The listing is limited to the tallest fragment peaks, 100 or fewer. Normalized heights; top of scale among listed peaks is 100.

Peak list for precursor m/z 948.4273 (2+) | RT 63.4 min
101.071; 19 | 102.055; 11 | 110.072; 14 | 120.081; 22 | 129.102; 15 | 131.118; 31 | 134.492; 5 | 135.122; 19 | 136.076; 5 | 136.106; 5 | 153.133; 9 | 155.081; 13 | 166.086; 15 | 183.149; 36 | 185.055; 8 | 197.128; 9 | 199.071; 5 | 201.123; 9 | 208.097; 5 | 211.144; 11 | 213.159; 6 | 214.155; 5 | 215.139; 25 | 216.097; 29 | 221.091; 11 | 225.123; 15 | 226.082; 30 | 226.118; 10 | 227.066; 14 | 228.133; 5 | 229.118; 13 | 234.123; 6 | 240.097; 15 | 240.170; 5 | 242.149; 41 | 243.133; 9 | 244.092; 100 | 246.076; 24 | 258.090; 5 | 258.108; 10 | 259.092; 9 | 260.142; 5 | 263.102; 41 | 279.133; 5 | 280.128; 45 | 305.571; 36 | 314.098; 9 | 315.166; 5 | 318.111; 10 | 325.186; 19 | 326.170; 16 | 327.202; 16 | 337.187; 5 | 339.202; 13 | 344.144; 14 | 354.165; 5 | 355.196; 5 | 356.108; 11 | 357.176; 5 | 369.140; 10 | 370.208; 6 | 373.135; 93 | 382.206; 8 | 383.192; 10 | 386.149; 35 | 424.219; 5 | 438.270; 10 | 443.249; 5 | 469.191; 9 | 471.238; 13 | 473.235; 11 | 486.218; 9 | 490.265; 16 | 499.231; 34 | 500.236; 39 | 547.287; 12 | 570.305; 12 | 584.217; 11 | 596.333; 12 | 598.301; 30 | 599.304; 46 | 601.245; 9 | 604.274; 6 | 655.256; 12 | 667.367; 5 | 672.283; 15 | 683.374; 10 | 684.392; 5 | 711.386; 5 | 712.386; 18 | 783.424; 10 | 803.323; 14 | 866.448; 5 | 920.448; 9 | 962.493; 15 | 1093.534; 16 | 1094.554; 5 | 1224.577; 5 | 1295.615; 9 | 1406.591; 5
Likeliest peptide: NEELDAMMKEASGPINF
Confidence: confident, 99%
Not ruled out: none in contention
Chemical formula: C80H126N20O29S2 | Mass error: -2.1 ppm | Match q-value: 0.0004 | Neutral mass: 1894.840 Da | Peptide ends: one end was not made by the enzyme | Residues whose order the peaks leave open: N1-E2, K9-S12, P14-I15
Labelled peaks: 102.055 is imm(E); 120.081 is imm(F); 166.086 is y1; 216.097 is a2; 226.082 is b2-H2O; 227.066 is b2-NH3; 244.092 is b2; 263.102 is y2-NH3; 280.128 is y2; 318.111 is internal-DAM; 325.186 is internal-PIN; 355.196 is internal-SGPI; 356.108 is b3-NH3; 373.135 is b3; 382.206 is internal-GPIN; 469.191 is b4-NH3; 473.235 is y4-NH3; 486.218 is b4; 490.265 is y4; 547.287 is y5; 584.217 is b5-NH3; 601.245 is b5; 604.274 is y11-NH3++; 655.256 is b6-NH3; 672.283 is b6; 803.323 is b7; 962.493 is y9; 1093.534 is y10; 1224.577 is y11; 1295.615 is y12; 1406.591 is b13

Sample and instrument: Sample origin: Mus musculus. For digestion, trypsin was used. Ions fragmented via HCD.